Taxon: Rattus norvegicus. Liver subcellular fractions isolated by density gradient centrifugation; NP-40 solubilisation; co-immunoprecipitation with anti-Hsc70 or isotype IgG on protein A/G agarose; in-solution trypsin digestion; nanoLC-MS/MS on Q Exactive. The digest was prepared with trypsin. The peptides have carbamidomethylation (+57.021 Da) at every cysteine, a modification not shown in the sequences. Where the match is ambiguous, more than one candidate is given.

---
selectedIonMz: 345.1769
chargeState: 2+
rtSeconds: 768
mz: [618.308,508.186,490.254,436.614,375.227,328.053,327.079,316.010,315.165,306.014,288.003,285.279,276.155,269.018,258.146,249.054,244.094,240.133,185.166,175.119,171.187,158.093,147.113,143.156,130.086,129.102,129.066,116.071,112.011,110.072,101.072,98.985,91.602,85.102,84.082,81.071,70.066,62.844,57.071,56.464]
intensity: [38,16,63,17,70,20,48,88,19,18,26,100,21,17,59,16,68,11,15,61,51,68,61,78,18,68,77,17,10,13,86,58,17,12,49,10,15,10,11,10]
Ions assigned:
m/z 101.072: a2
m/z 129.066: b2
m/z 375.227: y3
m/z 244.094: internal-GAD
m/z 129.102: y1-H2O
m/z 490.254: y4
m/z 147.113: y1
m/z 258.146: y2-H2O
m/z 84.082: imm. K-NH3
m/z 618.308: y6
m/z 276.155: y2
m/z 130.086: y1-NH3
Peptide call: AGADVEK (prob. 99%)
Modified residues: none; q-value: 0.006; From protein: Urocanate hydratase (Uroc1, D3ZIC2); Protein positions: 414-420; Neutral mass: 688.339 Da; Order taken from the database: none